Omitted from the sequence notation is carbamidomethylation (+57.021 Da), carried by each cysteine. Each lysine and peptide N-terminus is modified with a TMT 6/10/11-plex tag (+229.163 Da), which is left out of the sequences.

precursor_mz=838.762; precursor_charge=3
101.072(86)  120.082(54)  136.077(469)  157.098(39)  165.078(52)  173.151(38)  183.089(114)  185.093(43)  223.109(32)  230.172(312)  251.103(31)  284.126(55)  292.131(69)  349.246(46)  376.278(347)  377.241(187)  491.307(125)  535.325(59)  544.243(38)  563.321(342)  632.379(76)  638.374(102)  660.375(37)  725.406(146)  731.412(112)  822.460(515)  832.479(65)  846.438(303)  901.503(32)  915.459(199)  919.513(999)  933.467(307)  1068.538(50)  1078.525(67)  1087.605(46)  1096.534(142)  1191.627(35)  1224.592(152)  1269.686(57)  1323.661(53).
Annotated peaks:
376.278	y1 +K
491.307	y2 +D
638.374	y3 +F
725.406	y4 +S
822.460	y5 +P
919.513	y6 +P
1191.627	y9 +GTN
377.241	b1 +F
563.321	b2 +W
660.375	b3 +P
731.412	b4 +A
846.438	b5 +D
933.467	b6 +S
1096.534	b7 +Y
1224.592	b8 +Q
1323.661	b9 +V
901.503	y6-H2O
915.459	b6-H2O
1078.525	b7-H2O
349.246	a1
535.325	a2
632.379	a3
1068.538	a7
157.098	int VG
185.093	int PS
223.109	int SY-CO
251.103	int SY
284.126	int PAD
292.131	int YQ
544.243	int PPSFD
101.072	imm Q
120.082	imm F
136.077	imm Y
230.172	intact tag
Candidates:
- FWPADSYQVGTNPPSFDK: firm
Intensity explained: 94%
Bond coverage: 15 of 17
Taxon: Cupriavidus necator

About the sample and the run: Organism(s): Cupriavidus necator H16. Experimental condition: strain: H16; material: cells. Cleavage enzyme: trypsin. The instrument used was Q Exactive. Fragment m/z values are singly charged equivalents where a charge could be assigned, and as recorded otherwise.